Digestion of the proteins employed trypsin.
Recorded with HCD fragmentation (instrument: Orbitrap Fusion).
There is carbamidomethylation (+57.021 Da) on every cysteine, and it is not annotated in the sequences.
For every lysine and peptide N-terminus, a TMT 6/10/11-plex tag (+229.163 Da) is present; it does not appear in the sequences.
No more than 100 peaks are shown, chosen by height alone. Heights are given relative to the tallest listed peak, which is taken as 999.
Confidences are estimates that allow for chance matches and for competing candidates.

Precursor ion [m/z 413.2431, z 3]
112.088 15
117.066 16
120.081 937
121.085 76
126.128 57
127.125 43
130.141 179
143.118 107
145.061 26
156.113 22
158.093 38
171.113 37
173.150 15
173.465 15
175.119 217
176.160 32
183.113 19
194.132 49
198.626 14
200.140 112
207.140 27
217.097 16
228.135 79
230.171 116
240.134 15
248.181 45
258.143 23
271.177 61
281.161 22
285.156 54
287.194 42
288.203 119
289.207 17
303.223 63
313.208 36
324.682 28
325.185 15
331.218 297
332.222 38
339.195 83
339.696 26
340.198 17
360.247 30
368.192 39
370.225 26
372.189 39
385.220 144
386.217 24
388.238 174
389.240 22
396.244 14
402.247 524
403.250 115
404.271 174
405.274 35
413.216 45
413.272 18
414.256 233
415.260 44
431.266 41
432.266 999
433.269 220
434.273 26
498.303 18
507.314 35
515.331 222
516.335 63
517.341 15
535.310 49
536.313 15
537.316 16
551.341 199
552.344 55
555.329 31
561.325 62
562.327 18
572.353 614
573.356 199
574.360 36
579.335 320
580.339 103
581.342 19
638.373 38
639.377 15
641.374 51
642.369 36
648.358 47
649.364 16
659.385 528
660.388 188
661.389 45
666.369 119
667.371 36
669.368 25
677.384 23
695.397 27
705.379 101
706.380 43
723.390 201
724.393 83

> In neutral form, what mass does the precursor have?
1236.707 Da, found by subtracting 1.00728 from the m/z and multiplying the difference by 3.

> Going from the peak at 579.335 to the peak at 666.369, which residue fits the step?
That is a gap of 87.034, so it matches serine (S) (residue mass 87.032).

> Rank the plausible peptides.
TTFSGLNIR (almost certain, 99%)

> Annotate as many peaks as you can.
112.088 = immonium R-NH3, 117.066 = SG-CO internal, 120.081 = immonium F, 121.085 = immonium F isotope, 126.128 = reporter, 127.125 = reporter, 130.141 = reporter, 143.118 = GL-CO internal, 145.061 = SG internal, 158.093 = y1-NH3, 171.113 = GL internal, 175.119 = y1, 200.140 = LN-CO internal, 228.135 = LN internal, 230.171 = cleaved tag, 271.177 = y2-NH3, 285.156 = GLN internal, 288.203 = y2, 289.207 = y2 isotope, 303.223 = a1, 331.218 = b1, 332.222 = b1 isotope, 372.189 = SGLN internal, 385.220 = y3-NH3, 402.247 = y3, 403.250 = y3 isotope, 404.271 = a2, 405.274 = a2 isotope, 432.266 = b2, 433.269 = b2 isotope, 434.273 = b2 2nd isotope, 498.303 = y4-NH3, 515.331 = y4, 516.335 = y4 isotope, 517.341 = y4 2nd isotope, 551.341 = a3, 552.344 = a3 isotope, 555.329 = y5-NH3, 561.325 = b3-H2O, 562.327 = b3-H2O isotope, 572.353 = y5, 573.356 = y5 isotope, 574.360 = y5 2nd isotope, 579.335 = b3, 580.339 = b3 isotope, 581.342 = b3 2nd isotope, 638.373 = a4, 639.377 = a4 isotope, 641.374 = y6-H2O, 648.358 = b4-H2O, 649.364 = b4-H2O isotope, 659.385 = y6, 660.388 = y6 isotope, 661.389 = y6 2nd isotope, 666.369 = b4, 667.371 = b4 isotope, 695.397 = a5, 705.379 = b5-H2O, 706.380 = b5-H2O isotope, 723.390 = b5, 724.393 = b5 isotope

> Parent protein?
FAS1 domain-containing protein (CHLRE_09g393450v5, A0A2K3DDB9), residues 74 to 82 (shared; other genes: 1).

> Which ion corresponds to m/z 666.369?
The ion b4 gives the peak at m/z 666.369; it corresponds to the first 4 residues (TTFS), charge 1+.

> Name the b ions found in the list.
b1, b2, b3, b4 and b5.